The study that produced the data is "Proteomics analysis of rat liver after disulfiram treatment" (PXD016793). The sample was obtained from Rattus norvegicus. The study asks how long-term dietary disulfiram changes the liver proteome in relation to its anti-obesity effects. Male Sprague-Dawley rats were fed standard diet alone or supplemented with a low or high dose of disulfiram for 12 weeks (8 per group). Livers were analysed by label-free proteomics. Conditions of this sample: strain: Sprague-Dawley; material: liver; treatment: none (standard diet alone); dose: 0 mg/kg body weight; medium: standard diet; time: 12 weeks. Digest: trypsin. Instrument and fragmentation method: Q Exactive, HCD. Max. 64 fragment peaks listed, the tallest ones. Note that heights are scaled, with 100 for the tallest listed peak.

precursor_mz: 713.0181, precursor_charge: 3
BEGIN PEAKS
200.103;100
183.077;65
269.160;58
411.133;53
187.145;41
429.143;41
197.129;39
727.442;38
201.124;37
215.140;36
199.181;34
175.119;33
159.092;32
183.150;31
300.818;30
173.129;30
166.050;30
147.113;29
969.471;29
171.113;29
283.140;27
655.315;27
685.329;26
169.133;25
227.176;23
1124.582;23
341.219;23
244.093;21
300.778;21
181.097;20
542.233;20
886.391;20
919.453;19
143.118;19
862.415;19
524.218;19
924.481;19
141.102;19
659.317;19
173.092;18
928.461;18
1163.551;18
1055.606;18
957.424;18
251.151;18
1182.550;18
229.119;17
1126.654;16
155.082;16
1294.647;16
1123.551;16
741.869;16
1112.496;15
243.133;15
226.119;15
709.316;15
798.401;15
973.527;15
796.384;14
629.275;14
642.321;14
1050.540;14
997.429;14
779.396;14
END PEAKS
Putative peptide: C(+39.99)SPTLLLLNGQAAC(+57.02)HSAQGR (confidence 35%)
Annotated peaks: y1 175.119; y8 886.391; y9 957.424; y13 2+ 685.329; y14 2+ 741.869; y15 2+ 798.401; b4 429.143; b5 542.233; b6 655.315; b4-H2O 411.133; b5-H2O 524.218